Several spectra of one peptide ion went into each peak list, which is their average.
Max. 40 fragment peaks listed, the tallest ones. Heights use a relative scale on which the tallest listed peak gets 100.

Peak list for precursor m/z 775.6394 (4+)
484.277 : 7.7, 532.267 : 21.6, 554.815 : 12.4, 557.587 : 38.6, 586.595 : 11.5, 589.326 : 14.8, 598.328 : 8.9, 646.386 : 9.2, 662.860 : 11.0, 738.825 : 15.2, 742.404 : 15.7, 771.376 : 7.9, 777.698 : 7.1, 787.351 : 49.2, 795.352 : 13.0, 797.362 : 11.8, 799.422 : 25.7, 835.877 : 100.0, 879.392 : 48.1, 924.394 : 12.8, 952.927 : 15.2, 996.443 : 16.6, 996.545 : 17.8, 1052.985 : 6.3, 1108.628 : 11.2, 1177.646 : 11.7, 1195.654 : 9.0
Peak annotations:
mz,ion
797.362,y6+
738.825,y12++
787.351,y13++ +P
835.877,y14++ +P
557.587,y14+++
879.392,y15++ +S
586.595,y15+++
952.927,y16++ +F
996.443,y17++ +S
1052.985,y18++ +I
532.267,b5+
742.404,b7+ +PI
799.422,b8+ +G
1108.628,b11+ +PVI
1195.654,b12+ +S
1177.646,b12-H2O+
771.376,precursor-NH3++++
Interpretation: APTVYPIGPVISFSPPPTNTEHPHEC[Carbamidomethyl]VR - 0.90
Modified residues: carbamidomethylation on C26
Elemental formula: C140H211N37O41S
Calculated mass: 3098.5284 Da

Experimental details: Taxonomy: Zea mays. Ion dissociation was performed by CID.